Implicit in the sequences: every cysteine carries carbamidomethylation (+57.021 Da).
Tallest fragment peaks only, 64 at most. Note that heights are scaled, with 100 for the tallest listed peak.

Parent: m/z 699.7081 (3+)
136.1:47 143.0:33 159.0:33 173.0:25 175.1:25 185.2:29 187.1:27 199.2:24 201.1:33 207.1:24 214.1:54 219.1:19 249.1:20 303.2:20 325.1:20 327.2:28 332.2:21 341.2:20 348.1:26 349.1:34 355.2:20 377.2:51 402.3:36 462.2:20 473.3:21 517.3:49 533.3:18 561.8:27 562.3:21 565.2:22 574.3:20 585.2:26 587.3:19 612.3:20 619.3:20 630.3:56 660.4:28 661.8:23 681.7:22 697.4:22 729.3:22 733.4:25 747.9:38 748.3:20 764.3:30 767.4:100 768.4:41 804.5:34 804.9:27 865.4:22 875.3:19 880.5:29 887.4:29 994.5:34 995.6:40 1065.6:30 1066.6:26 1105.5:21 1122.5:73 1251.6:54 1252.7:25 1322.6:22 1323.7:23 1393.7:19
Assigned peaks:
y1 +R	175.1
y3 +NL	402.3
y4 +D	517.3
y5 +L	630.3
y6 +H	767.4
y7 +L	880.5
y8 +N	994.5
y9 +A	1065.6
y9^2	533.3
y10 +G	1122.5
y10^2	561.8
y11 +E	1251.6
y12 +A	1322.6
y12^2	661.8
y13 +A	1393.7
y13^2	697.4
y14^2 +T	747.9
y15^2 +I	804.5
b2 +AA	143.0
b3 +A	214.1
b4 +Y	377.2
y5-H2O	612.3
y10-NH3	1105.5
a5	462.2
Y immonium	136.1
y6 13C	768.4
y11 13C	1252.7
Candidate: AAAYIITAAEGANLHLDNLR
Probability correct: 99%
Modifications: none
Elemental formula: C92H149N27O29
Calculated mass: 2096.1015 Da
Error: +0.5 ppm
Share of listed intensity explained: 52%
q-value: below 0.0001
Measured neutral mass: 2096.102 Da
Stretches of unproven order: N18-L19

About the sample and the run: This one is from Trichodesmium erythraeum IMS101. The sample: strain: IMS101. Protease: trypsin. The measurements were made on Orbitrap Fusion. Fragment m/z values are accurate only to about 0.5.